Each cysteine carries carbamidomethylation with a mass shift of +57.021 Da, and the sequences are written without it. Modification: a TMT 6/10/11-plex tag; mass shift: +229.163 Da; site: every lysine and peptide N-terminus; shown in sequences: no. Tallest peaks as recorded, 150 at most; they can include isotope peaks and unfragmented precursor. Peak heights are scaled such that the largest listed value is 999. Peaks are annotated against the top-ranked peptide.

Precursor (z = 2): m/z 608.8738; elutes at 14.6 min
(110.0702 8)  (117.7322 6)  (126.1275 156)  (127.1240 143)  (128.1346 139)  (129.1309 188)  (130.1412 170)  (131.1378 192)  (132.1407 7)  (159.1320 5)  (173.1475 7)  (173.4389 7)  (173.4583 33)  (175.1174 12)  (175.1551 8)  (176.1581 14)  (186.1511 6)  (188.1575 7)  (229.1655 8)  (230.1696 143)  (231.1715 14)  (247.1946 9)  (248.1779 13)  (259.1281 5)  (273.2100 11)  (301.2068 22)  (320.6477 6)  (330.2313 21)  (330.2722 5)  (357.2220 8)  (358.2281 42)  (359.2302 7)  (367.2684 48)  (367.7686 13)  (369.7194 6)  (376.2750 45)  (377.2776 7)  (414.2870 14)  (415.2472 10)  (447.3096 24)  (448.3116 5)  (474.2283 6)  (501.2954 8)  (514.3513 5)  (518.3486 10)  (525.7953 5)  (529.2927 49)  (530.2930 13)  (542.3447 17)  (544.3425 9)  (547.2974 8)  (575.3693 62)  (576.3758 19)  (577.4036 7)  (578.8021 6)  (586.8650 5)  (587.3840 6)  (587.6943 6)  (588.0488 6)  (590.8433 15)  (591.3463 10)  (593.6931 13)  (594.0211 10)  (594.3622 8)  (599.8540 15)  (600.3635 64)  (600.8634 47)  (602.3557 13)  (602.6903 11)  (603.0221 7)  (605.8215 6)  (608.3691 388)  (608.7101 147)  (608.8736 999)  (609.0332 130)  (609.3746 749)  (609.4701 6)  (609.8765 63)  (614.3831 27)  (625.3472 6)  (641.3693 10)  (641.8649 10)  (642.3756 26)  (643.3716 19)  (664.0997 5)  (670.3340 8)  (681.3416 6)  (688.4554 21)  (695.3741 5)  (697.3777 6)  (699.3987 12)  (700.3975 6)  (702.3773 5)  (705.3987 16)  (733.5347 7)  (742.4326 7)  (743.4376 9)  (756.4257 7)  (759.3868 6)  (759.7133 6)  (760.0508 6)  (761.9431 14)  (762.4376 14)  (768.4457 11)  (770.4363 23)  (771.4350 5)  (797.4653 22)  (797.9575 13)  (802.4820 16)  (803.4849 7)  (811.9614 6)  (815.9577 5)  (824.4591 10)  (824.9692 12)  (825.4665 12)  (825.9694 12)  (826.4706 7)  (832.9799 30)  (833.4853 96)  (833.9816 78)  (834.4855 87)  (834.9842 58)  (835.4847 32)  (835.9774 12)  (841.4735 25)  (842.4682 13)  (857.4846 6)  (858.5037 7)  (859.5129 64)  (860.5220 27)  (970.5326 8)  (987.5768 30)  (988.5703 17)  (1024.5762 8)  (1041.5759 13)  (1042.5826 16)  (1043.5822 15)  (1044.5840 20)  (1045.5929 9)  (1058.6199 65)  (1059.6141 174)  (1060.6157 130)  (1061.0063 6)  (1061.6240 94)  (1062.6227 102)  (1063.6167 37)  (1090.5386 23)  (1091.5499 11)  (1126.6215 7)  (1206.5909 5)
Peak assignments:
mz,ion
376.2750,y1 +K
447.3096,y2 +A
518.3486,y3 +A
575.3693,y4 +G
688.4554,y5 +I
859.5129,y7 +GN
358.2281,b1 +Q
415.2472,b2 +G
529.2927,b3 +N
642.3756,b4 +I
699.3987,b5 +G
770.4363,b6 +A
841.4735,b7 +A
625.3472,b4-NH3
330.2313,a1
501.2954,a3
614.3831,a4
600.3635,precursor-NH3(2+)
608.8736,precursor(2+)
230.1696,cleaved tag
126.1275,reporter
127.1240,reporter
128.1346,reporter
129.1309,reporter
130.1412,reporter
131.1378,reporter
132.1407,reporter M+1
231.1715,cleaved tag M+1
359.2302,b1 M+1
377.2776,y1 M+1
448.3116,y2 M+1
530.2930,b3 M+1
576.3758,y4 M+1
600.8634,precursor-NH3(2+) M+1
609.3746,precursor(2+) M+1
609.8765,precursor(2+) M+2
700.3975,b5 M+1
771.4350,b6 M+1
860.5220,y7 M+1
Interpretation: QGNIGAAK - 99%
Chemical formula: C47[13C]8H95N13[15N]2O15
Matched intensity: 58%
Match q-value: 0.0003
Neutral mass: 1215.733 Da
Order not shown by the fragments: none

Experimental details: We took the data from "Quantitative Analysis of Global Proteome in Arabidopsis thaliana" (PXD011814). The sample was taken from Arabidopsis thaliana. Sample conditions: material: seedling. The proteins had been digested by trypsin. Mass spectrometer: Q Exactive. Fragmentation method: HCD.